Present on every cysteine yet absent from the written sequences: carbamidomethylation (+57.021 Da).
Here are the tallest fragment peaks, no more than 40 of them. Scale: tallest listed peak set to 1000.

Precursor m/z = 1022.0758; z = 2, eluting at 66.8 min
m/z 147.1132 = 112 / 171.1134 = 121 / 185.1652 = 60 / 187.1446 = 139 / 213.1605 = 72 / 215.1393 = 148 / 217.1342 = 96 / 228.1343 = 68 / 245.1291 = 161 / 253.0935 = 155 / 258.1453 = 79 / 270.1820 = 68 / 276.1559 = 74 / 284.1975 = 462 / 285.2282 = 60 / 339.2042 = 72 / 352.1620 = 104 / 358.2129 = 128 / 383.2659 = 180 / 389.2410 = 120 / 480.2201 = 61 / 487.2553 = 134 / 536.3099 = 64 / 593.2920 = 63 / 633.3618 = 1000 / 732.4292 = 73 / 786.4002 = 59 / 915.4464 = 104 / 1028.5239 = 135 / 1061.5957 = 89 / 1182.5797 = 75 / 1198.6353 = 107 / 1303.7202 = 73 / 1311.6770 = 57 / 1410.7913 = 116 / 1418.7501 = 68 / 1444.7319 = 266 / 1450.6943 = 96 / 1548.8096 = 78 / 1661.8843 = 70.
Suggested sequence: GIIVLEDNKTDLVPFLEK, confident, 99%
Modifications: none | Formula: C94H155N21O29 | Theoretical neutral mass: 2042.1300 Da | Error: +3.5 ppm | Intensity explained: 64% | Bond coverage: 13 of 17 | Source protein: Ion-translocating oxidoreductase complex subunit C (rnfC, A0A0B7GX01) | Location: 198-215
Marked peaks: 147.1132 y1 | 276.1559 y2 | 389.2410 y3 | 536.3099 y4 | 633.3618 y5 | 732.4292 y6 | 1061.5957 y9 | 1303.7202 y11 | 1418.7501 y12 | 171.1134 b2 | 284.1975 b3 | 383.2659 b4 | 1198.6353 b11 | 1410.7913 b13 | 258.1453 y2-H2O | 185.1652 int. IV-CO | 213.1605 int. IV | 217.1342 int. PF-CO | 245.1291 int. PF | 358.2129 int. PFL | 487.2553 int. PFLE

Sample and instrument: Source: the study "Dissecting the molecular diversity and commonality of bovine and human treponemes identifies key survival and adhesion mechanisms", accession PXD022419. Digestion of the proteins employed trypsin. Instrument for these spectra: Q Exactive.